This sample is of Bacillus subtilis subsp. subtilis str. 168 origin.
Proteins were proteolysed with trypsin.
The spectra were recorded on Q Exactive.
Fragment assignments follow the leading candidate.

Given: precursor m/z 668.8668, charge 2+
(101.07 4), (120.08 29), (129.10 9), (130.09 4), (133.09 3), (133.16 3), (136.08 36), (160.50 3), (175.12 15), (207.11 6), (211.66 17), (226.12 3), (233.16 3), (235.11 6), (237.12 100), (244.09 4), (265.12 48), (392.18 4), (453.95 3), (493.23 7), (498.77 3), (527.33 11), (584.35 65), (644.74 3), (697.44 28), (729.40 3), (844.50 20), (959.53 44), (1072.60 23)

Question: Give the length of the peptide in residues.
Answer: 12 amino acid residues.

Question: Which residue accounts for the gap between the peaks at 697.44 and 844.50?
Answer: The gap comes to 147.06. The residue that fits is phenylalanine (F), residue mass 147.07.

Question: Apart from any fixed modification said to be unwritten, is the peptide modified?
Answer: No, none to report.

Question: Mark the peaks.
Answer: 175.12 [y(1) +R]; 527.33 [y(5)]; 584.35 [y(6) +G]; 697.44 [y(7) +I]; 844.50 [y(8) +F]; 959.53 [y(9) +D]; 1072.60 [y(10) +L]; 265.12 [b(2) +TY]; 493.23 [b(4) +LD]; 237.12 [a(2)]; 226.12 [int GPA]; 392.18 [int YLD]; 120.08 [immonium F]; 136.08 [immonium Y]

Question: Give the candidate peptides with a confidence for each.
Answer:
- TYLDFIGPALAR 99%

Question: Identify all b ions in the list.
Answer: b2 and b4.